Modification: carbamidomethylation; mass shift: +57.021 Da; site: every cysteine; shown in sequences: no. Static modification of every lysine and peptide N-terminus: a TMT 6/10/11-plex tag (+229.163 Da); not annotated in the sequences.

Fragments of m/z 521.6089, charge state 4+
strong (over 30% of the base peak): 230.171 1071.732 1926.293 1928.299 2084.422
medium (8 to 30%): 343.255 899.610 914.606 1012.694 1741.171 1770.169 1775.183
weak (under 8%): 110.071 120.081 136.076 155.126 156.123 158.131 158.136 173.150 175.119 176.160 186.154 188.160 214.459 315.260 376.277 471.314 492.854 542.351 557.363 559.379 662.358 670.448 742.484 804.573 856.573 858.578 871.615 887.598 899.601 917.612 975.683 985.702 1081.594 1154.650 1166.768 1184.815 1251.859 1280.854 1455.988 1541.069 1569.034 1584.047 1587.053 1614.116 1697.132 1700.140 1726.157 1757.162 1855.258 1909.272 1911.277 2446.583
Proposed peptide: IQAKLPGIAKK
How sure: 99%
Runners-up: n/a
Modifications: only the fixed ones
Theoretical neutral mass: 2082.4064 Da
Precursor mass error: +0.0 ppm
Explained intensity: 29%
Protein match: Reticulon-3 (RTN3, O95197)
Taxon: Homo sapiens
Identified fragments: 230.171 cleaved tag, 1071.732 y6, 899.610 b4, 1012.694 b5, 1741.171 y10, 343.255 b1, 376.277 y1, 315.260 a1, 804.573 y3, 471.314 b2, 1184.815 y7, 871.615 a4, 1166.768 b7, 542.351 b3, 670.448 int. QAKL, 557.363 int. QAK

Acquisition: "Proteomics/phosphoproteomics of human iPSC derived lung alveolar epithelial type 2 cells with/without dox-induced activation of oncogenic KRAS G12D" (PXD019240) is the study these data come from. The sample material stems from Homo sapiens. Conditions of this sample: strain: iPSC line with NKX2-1 GFP and SFTPC tdTomato reporters; material: iPSC-derived alveolar epithelial type 2 cells; genotype: doxycycline-inducible KRAS G12D in AAVS1; extract: whole proteome; tmt mix: doxycycline vs vehicle. For digestion, trypsin was used. For these measurements the instrument was Q Exactive HF-X. The peak lists were processed by MaxQuant, which moves fragments of known charge to their 1+ m/z.